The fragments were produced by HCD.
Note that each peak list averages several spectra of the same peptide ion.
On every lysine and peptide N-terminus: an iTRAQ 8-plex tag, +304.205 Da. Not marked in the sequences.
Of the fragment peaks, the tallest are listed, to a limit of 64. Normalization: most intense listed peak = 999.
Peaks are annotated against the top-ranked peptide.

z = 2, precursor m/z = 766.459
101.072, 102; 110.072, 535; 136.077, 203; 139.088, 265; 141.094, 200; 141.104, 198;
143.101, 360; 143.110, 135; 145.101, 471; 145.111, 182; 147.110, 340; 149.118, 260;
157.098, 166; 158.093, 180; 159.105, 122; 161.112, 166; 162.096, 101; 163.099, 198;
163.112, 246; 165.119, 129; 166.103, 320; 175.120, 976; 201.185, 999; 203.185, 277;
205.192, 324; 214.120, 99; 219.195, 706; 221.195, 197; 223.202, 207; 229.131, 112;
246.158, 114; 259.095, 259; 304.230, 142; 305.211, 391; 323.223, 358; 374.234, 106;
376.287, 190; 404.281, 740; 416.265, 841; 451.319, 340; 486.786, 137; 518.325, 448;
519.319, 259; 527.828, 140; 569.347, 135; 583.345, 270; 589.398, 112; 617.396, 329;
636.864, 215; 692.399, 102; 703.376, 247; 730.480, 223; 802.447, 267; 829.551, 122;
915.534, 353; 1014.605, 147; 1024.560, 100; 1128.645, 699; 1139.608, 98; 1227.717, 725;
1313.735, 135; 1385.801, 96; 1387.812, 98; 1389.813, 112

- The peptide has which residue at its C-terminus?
  It is arginine (R).

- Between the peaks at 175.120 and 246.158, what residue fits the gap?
  Measured gap 71.038 versus residue mass 71.037: a match to alanine (A).

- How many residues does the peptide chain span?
  12 amino acid residues.

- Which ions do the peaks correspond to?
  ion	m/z
y1-NH3	158.09
y1	175.12
y2-NH3	229.13
y2	246.16
tag ion	305.21
a1	376.29
b1	404.28
y4	416.27
b2	518.33
a3	589.40
b3	617.40
y7	703.38
b4	730.48
y8	802.45
b5	829.55
y9	915.53
y10	1014.61
y11	1128.65

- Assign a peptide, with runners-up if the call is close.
  VNVLVATDVAAR - 99%

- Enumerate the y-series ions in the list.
  y1, y2, y4, y7, y8, y9, y10 and y11.